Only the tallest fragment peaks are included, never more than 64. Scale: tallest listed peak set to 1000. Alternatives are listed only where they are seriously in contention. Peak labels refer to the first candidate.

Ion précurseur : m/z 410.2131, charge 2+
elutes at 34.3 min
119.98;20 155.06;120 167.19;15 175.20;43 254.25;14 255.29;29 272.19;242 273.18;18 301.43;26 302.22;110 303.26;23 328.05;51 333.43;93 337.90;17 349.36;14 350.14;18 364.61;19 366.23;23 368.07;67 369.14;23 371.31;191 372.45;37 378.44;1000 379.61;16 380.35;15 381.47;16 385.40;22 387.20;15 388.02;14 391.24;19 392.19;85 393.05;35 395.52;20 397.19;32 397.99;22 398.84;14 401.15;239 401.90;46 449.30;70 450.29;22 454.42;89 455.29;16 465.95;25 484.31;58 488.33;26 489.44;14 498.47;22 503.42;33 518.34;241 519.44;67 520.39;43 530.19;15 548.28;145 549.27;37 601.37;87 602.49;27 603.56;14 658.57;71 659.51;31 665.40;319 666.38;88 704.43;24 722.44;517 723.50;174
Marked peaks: {"b2": 155.06, "y1": 175.20, "y2-NH3": 255.29, "y2": 272.19, "b3": 302.22, "y5++": 333.43, "y3": 371.31, "y3 isotope": 372.45, "precursor-H2O++": 401.15, "b4": 449.30, "b4 isotope": 450.29, "y4": 518.34, "y4 isotope": 519.44, "b5": 548.28, "b5 isotope": 549.27, "y5": 665.40, "y5 isotope": 666.38, "y6-H2O": 704.43, "y6": 722.44, "y6 isotope": 723.50}
Best hit: PGFM(+15.99)VPR, almost certain
PTMs: oxidation on M4 | Formula: C37H58N10O9S | Precursor mass error: +0.9 ppm | Matched intensity: 55% | Bond coverage: 6 of 6 | Precursor neutral mass: 818.412 Da | Order not shown by the fragments: none

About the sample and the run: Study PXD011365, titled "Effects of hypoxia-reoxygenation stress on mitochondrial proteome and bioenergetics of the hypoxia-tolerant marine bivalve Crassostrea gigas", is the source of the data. Taxonomy: Magallana gigas. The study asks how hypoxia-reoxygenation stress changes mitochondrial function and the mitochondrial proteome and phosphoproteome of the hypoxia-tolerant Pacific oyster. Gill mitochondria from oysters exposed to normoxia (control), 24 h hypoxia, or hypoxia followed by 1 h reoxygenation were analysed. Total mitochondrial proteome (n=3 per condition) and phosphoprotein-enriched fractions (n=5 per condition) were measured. Experimental condition: material: gill mitochondria. Digestion enzyme: trypsin. MS/MS fragmentation: CID. MS2 resolution: low (0.5 m/z tolerance).